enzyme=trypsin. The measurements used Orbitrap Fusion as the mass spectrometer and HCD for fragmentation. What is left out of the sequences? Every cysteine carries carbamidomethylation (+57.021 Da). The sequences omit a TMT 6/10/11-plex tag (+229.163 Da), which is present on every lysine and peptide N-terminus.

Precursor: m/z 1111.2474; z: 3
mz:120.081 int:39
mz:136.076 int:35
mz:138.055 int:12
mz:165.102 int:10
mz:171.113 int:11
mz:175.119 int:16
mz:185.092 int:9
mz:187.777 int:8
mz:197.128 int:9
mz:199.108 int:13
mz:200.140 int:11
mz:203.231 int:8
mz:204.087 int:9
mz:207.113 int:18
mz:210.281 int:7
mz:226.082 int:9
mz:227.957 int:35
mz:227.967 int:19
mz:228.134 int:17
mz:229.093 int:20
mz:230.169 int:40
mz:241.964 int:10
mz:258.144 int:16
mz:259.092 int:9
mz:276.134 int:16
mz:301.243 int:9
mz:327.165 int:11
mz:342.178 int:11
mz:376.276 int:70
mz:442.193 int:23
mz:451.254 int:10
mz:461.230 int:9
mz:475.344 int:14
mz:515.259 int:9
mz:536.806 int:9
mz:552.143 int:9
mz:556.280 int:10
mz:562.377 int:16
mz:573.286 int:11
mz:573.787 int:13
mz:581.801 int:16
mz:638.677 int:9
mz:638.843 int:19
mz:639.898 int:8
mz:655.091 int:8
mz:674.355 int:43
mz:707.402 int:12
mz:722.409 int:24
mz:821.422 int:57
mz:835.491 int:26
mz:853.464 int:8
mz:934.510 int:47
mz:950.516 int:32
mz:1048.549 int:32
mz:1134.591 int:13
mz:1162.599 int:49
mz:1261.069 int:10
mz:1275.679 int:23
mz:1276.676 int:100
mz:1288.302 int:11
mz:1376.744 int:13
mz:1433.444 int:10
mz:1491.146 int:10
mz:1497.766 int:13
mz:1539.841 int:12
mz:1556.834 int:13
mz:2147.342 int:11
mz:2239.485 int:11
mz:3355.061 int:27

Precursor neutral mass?
3330.720 Da, which is the difference m/z − 1.00728 multiplied by 3.

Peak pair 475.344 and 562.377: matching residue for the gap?
The difference is 87.033, which corresponds to serine (S), residue mass 87.032.

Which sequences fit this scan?
VDTEFINNIYGSFQVVPTQDLCSVK (high, 99%)

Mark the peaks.
376.28 [y1], 475.34 [y2], 562.38 [y3], 722.41 [y4], 835.49 [y5], 950.52 [y6], 1276.68 [y9], 638.84 [y9^2+], 674.36 [b4], 821.42 [b5], 934.51 [b6], 1048.55 [b7], 1162.60 [b8], 1275.68 [b9], 581.80 [y8-NH3^2+], 301.24 [a1], 171.11 [int PT-CO], 197.13 [int VP], 199.11 [int PT], 200.14 [int IN-CO], 228.13 [int IN], 229.09 [int NN], 276.13 [int FQ], 327.17 [int PTQ], 342.18 [int INN], 442.19 [int PTQD], 120.08 [immonium F], 136.08 [immonium Y], 230.17 [tag ion]

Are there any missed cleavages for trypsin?
None.

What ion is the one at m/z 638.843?
m/z 638.843 corresponds to y9^2+, i.e. the last 9 residues (PTQDLCSVK), charge 2+.

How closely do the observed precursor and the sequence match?
Theoretical m/z 1111.2477; mass error -0.2 ppm.